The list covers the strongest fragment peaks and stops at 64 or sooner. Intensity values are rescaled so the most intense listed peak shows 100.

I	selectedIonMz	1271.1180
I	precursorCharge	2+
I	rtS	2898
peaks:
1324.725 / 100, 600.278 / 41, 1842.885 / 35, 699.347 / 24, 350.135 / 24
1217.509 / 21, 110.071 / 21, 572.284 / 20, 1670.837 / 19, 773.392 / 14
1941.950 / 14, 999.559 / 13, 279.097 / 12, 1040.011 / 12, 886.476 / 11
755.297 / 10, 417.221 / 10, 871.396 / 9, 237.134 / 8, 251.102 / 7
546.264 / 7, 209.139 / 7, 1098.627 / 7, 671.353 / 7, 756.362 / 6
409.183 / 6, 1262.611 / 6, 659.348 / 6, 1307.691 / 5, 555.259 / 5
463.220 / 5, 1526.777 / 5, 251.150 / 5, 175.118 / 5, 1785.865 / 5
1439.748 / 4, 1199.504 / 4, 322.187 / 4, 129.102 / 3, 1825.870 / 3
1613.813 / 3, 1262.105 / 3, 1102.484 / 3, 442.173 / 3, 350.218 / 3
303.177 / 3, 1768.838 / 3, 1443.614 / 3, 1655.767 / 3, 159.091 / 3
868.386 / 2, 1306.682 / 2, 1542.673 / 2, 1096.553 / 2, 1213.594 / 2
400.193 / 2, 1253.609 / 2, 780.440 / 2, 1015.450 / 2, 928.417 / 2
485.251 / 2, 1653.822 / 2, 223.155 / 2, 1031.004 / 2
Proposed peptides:
  DYALHVGDGSSDPEVLLNIENQR (0.99)
Mods: none | Molecular formula: C108H169N31O40 | Calculated mass: 2540.2143 Da | Intensity explained: 94% | Cleavages seen: 21 of 22 | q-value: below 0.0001 | Species: Homo sapiens | Residues the ladder does not order: P13-E14
Peak annotations:
- 110.071: H immonium
- 175.118: y1
- 209.139: internal HV-CO
- 223.155: internal LH-CO
- 237.134: internal HV
- 251.102: a2
- 251.150: internal LH
- 279.097: b2
- 303.177: y2
- 322.187: internal ALH
- 350.135: b3
- 350.218: internal LHV
- 400.193: y3-NH3
- 409.183: internal HVGD
- 417.221: y3
- 463.220: b4
- 485.251: internal YALH
- 546.264: y4
- 572.284: a5
- 600.278: b5
- 659.348: y5
- 671.353: a6
- 699.347: b6
- 756.362: b7
- 773.392: y6
- 871.396: b8
- 886.476: y7
- 928.417: b9
- 999.559: y8
- 1015.450: b10
- 1031.004: y19-H2O^2
- 1040.011: y19^2
- 1096.553: y20^2
- 1098.627: y9
- 1102.484: b11
- 1199.504: b12-H2O
- 1213.594: y22^2
- 1217.509: b12
- 1262.105: prec-H2O^2
- 1262.611: prec-NH3^2
- 1307.691: y11-NH3
- 1324.725: y11
- 1439.748: y12
- 1443.614: b14
- 1526.777: y13
- 1542.673: b15
- 1613.813: y14
- 1653.822: y15-NH3
- 1655.767: b16
- 1670.837: y15
- 1768.838: b17
- 1785.865: y16
- 1825.870: y17-NH3
- 1842.885: y17
- 1941.950: y18

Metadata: The sample derives from Homo sapiens. Cleavage enzyme: trypsin. Fragmentation was carried out by HCD, with Orbitrap Fusion Lumos as the instrument.